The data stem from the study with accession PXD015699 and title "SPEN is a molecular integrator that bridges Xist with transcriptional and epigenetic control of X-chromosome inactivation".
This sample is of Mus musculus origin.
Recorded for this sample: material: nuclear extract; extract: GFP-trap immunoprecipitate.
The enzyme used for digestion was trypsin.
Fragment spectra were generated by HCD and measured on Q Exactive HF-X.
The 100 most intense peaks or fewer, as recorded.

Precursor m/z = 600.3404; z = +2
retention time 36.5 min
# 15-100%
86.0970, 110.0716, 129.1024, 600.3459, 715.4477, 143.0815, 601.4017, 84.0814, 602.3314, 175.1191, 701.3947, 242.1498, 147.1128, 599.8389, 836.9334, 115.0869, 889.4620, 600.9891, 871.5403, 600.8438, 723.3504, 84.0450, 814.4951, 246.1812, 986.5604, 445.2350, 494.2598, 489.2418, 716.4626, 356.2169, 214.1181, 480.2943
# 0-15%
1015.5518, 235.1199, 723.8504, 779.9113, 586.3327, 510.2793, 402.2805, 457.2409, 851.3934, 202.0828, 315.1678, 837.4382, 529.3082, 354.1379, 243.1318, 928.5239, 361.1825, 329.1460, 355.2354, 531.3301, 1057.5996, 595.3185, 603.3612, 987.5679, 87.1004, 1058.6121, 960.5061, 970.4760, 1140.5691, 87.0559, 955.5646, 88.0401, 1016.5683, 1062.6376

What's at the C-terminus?
Lysine, written K.

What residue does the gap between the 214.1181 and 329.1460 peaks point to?
A difference of 115.0279 is observed; it matches aspartate (D), residue mass 115.0269.

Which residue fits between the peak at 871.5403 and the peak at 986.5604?
Delta = 115.0201; match: aspartate (D) (residue mass 115.0269).

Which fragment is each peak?
147.1128 y1 | 402.2805 y3 | 531.3301 y4 | 715.4477 y6 | 871.5403 y8 | 986.5604 y9 | 1057.5996 y10 | 529.3082 y10 2+ | 143.0815 b2 | 214.1181 b3 | 329.1460 b4 | 129.1024 y1-H2O | 115.0869 a2 | 84.0450 imm. E-H2O | 84.0814 imm. K-NH3 | 86.0970 imm. L/I | 88.0401 imm. D | 87.1004 imm. L/I iso1 | 987.5679 y9 iso1 | 1058.6121 y10 iso1

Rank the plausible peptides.
AAADGVLAEVRK (almost certain, 99%)
Likely interfering peptide: ANSNLVLQADR [z=2] - 175.1191 y1 | 361.1825 y3 | 489.2418 y4 | 701.3947 y6 | 928.5239 y8 | 1015.5518 y9